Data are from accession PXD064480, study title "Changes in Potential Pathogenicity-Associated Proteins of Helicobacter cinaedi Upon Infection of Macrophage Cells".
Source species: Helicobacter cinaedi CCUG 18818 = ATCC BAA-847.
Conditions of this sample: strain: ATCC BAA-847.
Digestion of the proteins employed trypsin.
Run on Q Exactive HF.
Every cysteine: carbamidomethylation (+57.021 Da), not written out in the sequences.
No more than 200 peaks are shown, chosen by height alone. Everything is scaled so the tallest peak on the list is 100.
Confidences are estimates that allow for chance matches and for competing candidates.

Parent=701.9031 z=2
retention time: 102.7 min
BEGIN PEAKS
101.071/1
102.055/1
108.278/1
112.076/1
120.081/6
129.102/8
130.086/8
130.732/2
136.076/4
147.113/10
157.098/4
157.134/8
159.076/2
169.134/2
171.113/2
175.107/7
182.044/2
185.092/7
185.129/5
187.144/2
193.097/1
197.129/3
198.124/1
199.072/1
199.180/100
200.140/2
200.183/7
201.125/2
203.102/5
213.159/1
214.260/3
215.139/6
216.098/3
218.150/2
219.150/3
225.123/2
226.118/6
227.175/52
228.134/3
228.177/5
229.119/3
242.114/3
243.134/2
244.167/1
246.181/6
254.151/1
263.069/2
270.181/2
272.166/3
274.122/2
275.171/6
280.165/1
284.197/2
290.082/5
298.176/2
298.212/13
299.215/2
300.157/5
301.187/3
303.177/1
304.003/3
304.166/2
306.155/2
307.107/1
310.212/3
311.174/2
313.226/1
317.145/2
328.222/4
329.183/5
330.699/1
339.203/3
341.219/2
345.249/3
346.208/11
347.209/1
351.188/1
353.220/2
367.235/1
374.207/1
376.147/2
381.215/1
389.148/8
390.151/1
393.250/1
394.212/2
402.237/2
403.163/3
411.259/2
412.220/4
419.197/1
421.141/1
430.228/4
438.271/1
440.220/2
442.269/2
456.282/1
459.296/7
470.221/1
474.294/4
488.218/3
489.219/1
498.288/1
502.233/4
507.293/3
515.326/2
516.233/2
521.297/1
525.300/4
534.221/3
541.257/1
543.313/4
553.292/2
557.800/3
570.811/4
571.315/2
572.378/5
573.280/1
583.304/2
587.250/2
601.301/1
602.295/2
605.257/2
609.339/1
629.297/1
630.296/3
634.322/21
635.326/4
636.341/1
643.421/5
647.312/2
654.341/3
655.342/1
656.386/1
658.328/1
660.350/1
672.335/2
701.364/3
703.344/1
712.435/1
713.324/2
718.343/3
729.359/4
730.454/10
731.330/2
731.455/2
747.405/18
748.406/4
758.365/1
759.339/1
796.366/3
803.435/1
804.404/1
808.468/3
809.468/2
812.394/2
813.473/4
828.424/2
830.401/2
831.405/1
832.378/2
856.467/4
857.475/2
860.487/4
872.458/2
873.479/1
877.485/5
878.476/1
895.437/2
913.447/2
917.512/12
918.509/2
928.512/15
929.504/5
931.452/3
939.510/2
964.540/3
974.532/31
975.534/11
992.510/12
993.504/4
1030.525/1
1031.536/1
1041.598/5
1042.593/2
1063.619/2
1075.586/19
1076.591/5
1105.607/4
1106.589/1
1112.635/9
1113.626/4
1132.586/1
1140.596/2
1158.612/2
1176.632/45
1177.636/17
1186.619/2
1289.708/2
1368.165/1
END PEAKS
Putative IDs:
1) LIALDM(ox)SALIAGAK | 99%
Modifications: oxidation on M6; Elemental formula: C62H111N15O19S; Precursor mass error: +1.1 ppm; Cleavages seen: 13 of 13; Source protein: Chaperone protein ClpB (clpA, A0AAI8MLV8); Species: Helicobacter cinaedi; Order not fixed by the main ion series: none
Fragment ions: {"129.102": "y1-H2O", "130.086": "y1-NH3", "147.113": "y1", "157.134": "internal-IA-CO", "159.076": "internal-SA", "185.129": "internal-IA", "199.180": "a2", "200.140": "y2-H2O", "200.183": "a2 isotope", "201.125": "y2-NH3", "218.150": "y2", "227.175": "b2", "228.177": "b2 isotope", "229.119": "internal-LD", "263.069": "internal-DM(ox)", "275.171": "y3", "298.212": "b3", "299.215": "b3 isotope", "300.157": "internal-ALD", "329.183": "y4-NH3", "346.208": "y4", "347.209": "y4 isotope", "419.197": "internal-M(ox)SAL", "421.141": "internal-DM(ox)SA", "442.269": "y5-NH3", "459.296": "y5", "553.292": "y11++", "572.378": "y6", "643.421": "y7", "712.435": "y8-H2O", "730.454": "y8", "731.455": "y8 isotope", "877.485": "y9", "928.512": "y10-CH4SO", "992.510": "y10", "1041.598": "y11-CH4SO", "1042.593": "y11-CH4SO isotope", "1105.607": "y11", "1112.635": "y12-CH4SO", "1158.612": "y12-H2O", "1176.632": "y12", "1177.636": "y12 isotope", "1289.708": "y13"}
Probably mixed in: IITTGGLICEVVK (2+), giving y2 246.181, b3 328.222, y3 345.249, y4 474.294, b6 543.313, y5 634.322, y6 747.405, y8 917.512, y9 974.532, y10 1075.586